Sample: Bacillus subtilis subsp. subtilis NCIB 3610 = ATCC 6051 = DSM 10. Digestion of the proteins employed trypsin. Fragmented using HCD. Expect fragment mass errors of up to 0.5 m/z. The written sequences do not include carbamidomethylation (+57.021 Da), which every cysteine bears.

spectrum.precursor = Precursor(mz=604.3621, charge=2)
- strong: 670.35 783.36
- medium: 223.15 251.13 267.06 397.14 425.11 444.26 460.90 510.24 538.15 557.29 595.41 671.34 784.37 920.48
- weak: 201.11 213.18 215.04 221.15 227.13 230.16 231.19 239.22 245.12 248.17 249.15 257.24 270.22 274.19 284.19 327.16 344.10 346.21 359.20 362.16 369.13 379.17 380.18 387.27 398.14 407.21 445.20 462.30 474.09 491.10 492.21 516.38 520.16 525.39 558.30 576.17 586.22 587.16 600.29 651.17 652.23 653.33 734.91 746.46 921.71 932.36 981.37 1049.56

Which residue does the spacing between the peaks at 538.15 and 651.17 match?
Peak-to-peak difference 113.02; matches leucine or isoleucine (L/I), residue mass 113.08.

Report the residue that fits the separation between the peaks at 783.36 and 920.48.
That is a gap of 137.12, so it matches histidine (H) (residue mass 137.06).

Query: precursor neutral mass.
It comes to 1206.710 Da, via (m/z − 1.00728) × 2.

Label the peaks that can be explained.
274.19: y(2), 369.13: y(3)-H2O, 387.27: y(3), 397.14: a(4), 407.21: b(4)-H2O, 425.11: b(4), 444.26: y(4), 445.20: y(4) iso1, 460.90: y(8)²⁺, 520.16: b(5)-H2O, 525.39: y(9)²⁺, 538.15: b(5), 557.29: y(5), 558.30: y(5) iso1, 595.41: prec-H2O²⁺, 651.17: b(6), 670.35: y(6), 671.34: y(6) iso1, 746.46: b(7)-H2O, 783.36: y(7), 784.37: y(7) iso1, 920.48: y(8), 1049.56: y(9)

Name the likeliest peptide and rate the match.
GTEHILLGLVR, probability 0.99

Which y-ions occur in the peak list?
y2, y3, y4, y5, y6, y7, y8 and y9.

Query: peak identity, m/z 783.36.
Identity of m/z 783.36: y(7) - the last 7 residues (ILLGLVR), charge 1+.